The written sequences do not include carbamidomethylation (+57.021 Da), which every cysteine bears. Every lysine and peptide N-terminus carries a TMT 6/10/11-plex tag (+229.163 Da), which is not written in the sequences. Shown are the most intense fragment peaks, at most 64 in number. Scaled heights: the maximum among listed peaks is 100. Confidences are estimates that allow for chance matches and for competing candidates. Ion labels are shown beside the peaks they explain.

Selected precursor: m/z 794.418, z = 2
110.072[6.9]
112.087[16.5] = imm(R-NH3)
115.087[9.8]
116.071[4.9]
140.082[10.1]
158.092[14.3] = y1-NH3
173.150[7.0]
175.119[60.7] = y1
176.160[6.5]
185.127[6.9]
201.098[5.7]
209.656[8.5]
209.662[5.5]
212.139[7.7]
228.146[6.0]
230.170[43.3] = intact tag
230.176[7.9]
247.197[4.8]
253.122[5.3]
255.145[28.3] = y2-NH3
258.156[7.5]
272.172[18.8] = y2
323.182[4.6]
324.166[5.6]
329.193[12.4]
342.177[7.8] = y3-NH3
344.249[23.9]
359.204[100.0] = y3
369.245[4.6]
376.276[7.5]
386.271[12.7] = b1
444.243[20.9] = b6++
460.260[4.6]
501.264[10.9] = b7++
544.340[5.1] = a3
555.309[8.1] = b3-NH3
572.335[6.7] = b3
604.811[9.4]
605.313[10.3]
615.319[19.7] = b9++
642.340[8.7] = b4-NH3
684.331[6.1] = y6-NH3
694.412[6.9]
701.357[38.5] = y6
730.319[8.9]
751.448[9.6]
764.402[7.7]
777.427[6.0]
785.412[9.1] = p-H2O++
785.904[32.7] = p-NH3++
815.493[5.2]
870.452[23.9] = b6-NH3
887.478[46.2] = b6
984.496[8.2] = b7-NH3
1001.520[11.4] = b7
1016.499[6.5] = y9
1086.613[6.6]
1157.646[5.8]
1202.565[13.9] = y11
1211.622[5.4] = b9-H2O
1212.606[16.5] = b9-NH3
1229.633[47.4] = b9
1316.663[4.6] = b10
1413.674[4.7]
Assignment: RGESLDNLDSPR
Match probability: 99%
Mods: only the fixed ones | Monoisotopic mass: 1586.8215 Da | Share of listed intensity explained: 72% | From protein: LIM domain only protein 7 (LMO7, Q8WWI1) | Precursor neutral mass: 1586.821 Da | Stretches of unproven order: G2-E3, S4-D6, L8-D9

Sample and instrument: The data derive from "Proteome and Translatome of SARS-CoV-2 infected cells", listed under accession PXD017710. Sample from Homo sapiens. Experimental condition: run type: fraction series; material: cells; fraction: 1. The protease here was trypsin. Which instrument and fragmentation? Q Exactive HF and HCD.